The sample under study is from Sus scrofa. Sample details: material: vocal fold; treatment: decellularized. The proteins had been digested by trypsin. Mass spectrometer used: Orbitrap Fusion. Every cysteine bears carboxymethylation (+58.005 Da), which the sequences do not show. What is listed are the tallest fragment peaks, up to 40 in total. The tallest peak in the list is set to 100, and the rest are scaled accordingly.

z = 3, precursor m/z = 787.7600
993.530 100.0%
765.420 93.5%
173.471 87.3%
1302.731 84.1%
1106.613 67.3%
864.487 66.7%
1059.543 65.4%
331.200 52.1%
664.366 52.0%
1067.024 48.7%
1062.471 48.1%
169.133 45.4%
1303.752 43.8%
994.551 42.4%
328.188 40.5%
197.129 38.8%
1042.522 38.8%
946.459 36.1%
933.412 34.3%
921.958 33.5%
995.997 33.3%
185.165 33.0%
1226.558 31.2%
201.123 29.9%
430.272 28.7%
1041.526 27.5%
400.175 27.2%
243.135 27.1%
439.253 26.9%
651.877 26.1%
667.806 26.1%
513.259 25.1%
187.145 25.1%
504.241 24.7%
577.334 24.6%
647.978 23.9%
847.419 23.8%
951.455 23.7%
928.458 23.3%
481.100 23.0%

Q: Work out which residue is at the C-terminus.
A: K = lysine.

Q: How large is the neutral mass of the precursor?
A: The neutral mass is 2360.258 Da, from (m/z − 1.00728) × 3.

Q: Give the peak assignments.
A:
  331.200 y3 +SPK
  430.272 y4 +V
  577.334 y5 +F
  664.366 y6 +S
  765.420 y7 +T
  864.487 y8 +V
  993.530 y9 +E
  1106.613 y10 +I
  1302.731 y12 +PV
  651.877 y12²⁺
  328.188 b3 +LVD
  946.459 b9
  1059.543 b10 +L
  928.458 b9-H2O
  1041.526 b10-H2O
  185.165 a2
  169.133 internal-PV-CO
  197.129 internal-PV
  201.123 internal-LS
  243.135 internal-IE

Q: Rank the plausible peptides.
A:
1. LVDMLSETGLPVIEVTSFVSPK [near certain, 99%]

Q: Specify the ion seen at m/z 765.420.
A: Peak at m/z 765.420, assigned y7: the last 7 residues (TSFVSPK), charge 1+.

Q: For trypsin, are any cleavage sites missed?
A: No, none.

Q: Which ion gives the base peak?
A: At m/z 993.530: y9, corresponding to the last 9 residues (EVTSFVSPK), charge 1+.

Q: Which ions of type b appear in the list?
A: b3, b9 and b10.